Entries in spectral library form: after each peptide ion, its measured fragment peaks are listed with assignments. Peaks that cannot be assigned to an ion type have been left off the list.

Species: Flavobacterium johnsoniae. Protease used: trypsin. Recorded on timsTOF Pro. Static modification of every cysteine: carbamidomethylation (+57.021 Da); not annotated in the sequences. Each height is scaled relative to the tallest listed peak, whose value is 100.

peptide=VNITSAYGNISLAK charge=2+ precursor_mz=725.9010
214.118 8 b2
228.133 6 int(NI)
327.201 22 b3
372.189 4 int(GNIS)
400.258 4 y4-H2O
410.235 5 b4-H2O
418.267 25 y4
428.251 6 b4
497.275 5 b5-H2O
531.343 4 y5
568.301 13 b6-H2O
586.315 7 b6
667.353 6 y13-H2O++
702.415 21 y7
717.386 4 precursor-NH3++
732.351 4 b7-NH3
749.377 9 b7
865.477 56 y8
918.498 4 y9-H2O
936.519 40 y9
1023.545 26 y10
1124.592 100 y11
1286.655 4 b13-H2O
Confidence: 99%